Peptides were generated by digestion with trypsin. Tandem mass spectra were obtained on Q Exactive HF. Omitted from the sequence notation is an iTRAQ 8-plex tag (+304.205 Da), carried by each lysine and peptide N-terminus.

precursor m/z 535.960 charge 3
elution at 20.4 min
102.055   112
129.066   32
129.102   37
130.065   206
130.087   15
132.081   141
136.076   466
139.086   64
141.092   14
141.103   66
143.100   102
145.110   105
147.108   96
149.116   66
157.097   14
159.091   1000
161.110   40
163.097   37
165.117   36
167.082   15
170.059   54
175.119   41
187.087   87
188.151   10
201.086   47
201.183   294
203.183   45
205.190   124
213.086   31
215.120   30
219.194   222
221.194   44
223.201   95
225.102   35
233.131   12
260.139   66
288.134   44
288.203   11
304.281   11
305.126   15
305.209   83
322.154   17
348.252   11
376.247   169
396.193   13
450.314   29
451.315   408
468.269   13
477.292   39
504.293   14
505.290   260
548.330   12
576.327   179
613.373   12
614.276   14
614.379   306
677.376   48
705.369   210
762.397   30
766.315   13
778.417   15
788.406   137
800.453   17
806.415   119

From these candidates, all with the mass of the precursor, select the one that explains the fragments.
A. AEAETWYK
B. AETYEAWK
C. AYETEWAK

A, sequence AEAETWYK. Series b and y, matched ions: 8 for A, 3 for B and 2 for C.

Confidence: 99%
Annotation: 102.055 (immonium E), 136.076 (immonium Y), 159.091 (immonium W), 201.086 (int(EA)), 260.139 (int(TW-CO)), 288.134 (int(TW)), 305.209 (cleaved tag), 348.252 (a1), 376.247 (b1), 451.315 (y1), 477.292 (a2), 505.290 (b2), 548.330 (a3), 576.327 (b3), 614.379 (y2), 677.376 (a4), 705.369 (b4), 778.417 (a5), 788.406 (b5-H2O), 800.453 (y3), 806.415 (b5)